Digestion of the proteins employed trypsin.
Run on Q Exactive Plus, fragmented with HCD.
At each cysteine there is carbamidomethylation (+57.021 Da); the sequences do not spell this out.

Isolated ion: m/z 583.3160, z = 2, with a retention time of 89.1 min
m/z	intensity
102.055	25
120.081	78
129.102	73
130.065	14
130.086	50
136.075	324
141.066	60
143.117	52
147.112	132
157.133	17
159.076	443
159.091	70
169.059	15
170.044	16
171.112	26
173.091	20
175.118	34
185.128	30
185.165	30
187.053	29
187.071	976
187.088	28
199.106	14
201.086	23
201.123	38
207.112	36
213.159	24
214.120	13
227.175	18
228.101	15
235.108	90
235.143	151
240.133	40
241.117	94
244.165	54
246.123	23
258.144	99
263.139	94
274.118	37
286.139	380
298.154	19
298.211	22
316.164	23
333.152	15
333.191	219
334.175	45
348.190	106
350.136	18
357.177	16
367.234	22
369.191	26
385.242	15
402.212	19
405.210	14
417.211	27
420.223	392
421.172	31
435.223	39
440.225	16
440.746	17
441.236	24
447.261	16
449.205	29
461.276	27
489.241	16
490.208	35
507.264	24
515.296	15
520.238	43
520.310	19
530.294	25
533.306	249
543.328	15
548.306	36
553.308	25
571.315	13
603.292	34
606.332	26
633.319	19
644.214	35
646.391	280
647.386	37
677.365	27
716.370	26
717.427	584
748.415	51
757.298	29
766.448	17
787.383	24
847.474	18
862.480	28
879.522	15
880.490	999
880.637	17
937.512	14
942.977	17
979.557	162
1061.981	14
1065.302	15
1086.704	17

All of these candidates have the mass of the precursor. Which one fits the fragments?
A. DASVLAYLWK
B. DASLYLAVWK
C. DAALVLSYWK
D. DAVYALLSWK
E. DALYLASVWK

D: DAVYALLSWK. Ion types: b and y; matched: 4 for A, 4 for B, 4 for C, 14 for D and 4 for E.

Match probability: 99%
Peak identities: 147.112: y1+, 333.191: y2+, 420.223: y3+, 533.306: y4+, 646.391: y5+, 717.427: y6+, 880.490: y7+, 440.746: y7++, 979.557: y8+, 187.071: b2+, 286.139: b3+, 449.205: b4+, 520.238: b5+, 633.319: b6+, 129.102: y1-H2O+, 130.086: y1-NH3+, 316.164: y2-NH3+, 402.212: y3-H2O+, 515.296: y4-H2O+, 862.480: y7-H2O+, 169.059: b2-H2O+, 159.076: a2+, 258.144: a3+, 143.117: int. AV-CO, 157.133: int. AL-CO, 171.112: int. AV, 185.128: int. AL, 201.123: int. LS, 207.112: int. YA-CO, 227.175: int. LL, 235.108: int. YA, 235.143: int. VY-CO, 246.123: int. SW-CO, 263.139: int. VY, 274.118: int. SW, 298.211: int. ALL, 334.175: int. AVY, 348.190: int. YAL, 385.242: int. ALLS, 405.210: int. AVYA, 447.261: int. VYAL, 461.276: int. YALL, 136.075: imm(Y), 159.091: imm(W)